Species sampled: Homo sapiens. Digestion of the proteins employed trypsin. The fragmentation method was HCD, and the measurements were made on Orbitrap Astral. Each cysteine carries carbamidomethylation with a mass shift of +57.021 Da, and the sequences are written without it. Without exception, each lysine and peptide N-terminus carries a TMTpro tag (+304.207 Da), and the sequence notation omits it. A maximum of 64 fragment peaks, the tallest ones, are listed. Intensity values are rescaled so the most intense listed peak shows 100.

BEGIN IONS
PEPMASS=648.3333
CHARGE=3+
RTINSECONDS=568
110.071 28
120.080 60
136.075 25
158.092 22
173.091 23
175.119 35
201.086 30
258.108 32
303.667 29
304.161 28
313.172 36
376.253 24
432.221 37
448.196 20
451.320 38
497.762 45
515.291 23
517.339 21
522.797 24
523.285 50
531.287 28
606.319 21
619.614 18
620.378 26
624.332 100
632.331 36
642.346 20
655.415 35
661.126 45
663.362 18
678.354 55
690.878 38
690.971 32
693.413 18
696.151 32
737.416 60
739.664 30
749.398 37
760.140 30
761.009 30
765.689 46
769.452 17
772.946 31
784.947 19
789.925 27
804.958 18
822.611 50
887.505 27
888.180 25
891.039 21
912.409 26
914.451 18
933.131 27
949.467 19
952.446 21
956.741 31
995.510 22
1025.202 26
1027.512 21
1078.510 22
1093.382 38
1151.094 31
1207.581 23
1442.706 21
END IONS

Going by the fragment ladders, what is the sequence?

The precursor ion at m/z 648.3333 carries charge 3+, so its neutral mass is 1941.978 Da.

Reading from the C-terminal end, the y series starts at water plus a proton (19.018):
y1 175.119: +156.101 = R
y2 304.161: +129.042 = E
y 432.221: +128.060 = perhaps Q, or A + G (order unknown)
y 531.287: +99.066 = V
y 678.354: +147.067 = F
y 749.398: +71.044 = A
y 949.467: +200.069 = perhaps A + E (order unknown)
y 1078.510: +129.043 = E
From the end of the y ladder to the whole peptide (MH+): 864.48 = a gap, not read here

Reading from the N-terminal end, the b series starts at a proton (1.007):
b1 376.253: +375.246 = A with the terminal +304.21
b2 523.285: +147.032 = M(+15.99)
b3 624.332: +101.047 = T
b4 737.416: +113.084 = L/I

Joining the ladders at b 737.416 and y 1078.510: 128.07 = Q

Reading, N- to C-terminus: AM(ox)TLQE(200.069 Da)AFV(128.060 Da)ER (unresolved stretches are given as masses). Leu and Ile weigh the same, so both are written L.

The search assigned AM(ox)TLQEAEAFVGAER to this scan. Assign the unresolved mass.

200.069: AE, 200.080 by calculation
128.060: GA, 128.059 by calculation
Whole peptide: calculated 1941.979 Da, measured 1941.978.

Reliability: 0.99
Peak identities:
y1	175.119
y2	304.161
y4	432.221
y5	531.287
y6	678.354
y7	749.398
y9	949.467
y10	1078.510
b1	376.253
b2	523.285
b3	624.332
b4	737.416
y1-NH3	158.092
b3-H2O	606.319
internal-GAE	258.108
immonium F	120.080